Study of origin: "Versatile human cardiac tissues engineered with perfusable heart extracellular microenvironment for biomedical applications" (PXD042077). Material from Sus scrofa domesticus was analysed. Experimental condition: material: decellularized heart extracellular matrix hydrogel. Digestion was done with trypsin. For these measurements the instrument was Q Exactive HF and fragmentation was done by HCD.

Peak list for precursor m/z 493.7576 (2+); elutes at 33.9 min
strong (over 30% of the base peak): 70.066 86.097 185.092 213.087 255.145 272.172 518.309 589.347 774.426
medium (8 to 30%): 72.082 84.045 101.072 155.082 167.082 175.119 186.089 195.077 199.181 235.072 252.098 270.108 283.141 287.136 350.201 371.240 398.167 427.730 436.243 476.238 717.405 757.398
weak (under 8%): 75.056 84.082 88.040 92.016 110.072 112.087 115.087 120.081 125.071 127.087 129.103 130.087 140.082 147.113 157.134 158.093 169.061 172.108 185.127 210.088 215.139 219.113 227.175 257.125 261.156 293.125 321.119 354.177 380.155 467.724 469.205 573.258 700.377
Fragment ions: {"imm. P": 70.066, "imm. V": 72.082, "imm. Q-NH3": 84.045, "a1+": 88.040, "imm. Q": 101.072, "imm. R-NH3": 112.087, "imm. F": 120.081, "internal PG-CO": 127.087, "internal PG": 155.082, "y1-NH3+": 158.093, "y1+": 175.119, "a2+": 185.092, "internal GQ": 186.089, "b2-H2O+": 195.077, "b2+": 213.087, "internal AF": 219.113, "b3-H2O+": 252.098, "y2-NH3+": 255.145, "internal GQA": 257.125, "b3+": 270.108, "y2+": 272.172, "internal PGQ": 283.141, "internal PGQA": 354.177, "y3+": 371.240, "b4-H2O+": 380.155, "b4+": 398.167, "y8-NH3++": 427.730, "y8++": 436.243, "b5+": 469.205, "y4+": 518.309, "y5+": 589.347, "y6-NH3+": 700.377, "y6+": 717.405, "y7-NH3+": 757.398, "y7+": 774.426}
Leading candidate: DPGQAFVPR (prob. 0.99)
Modifications: none
Chemical formula: C44H67N13O13
Precursor error: +2.5 ppm
Intensity explained: 71%
Neutral mass: 985.501 Da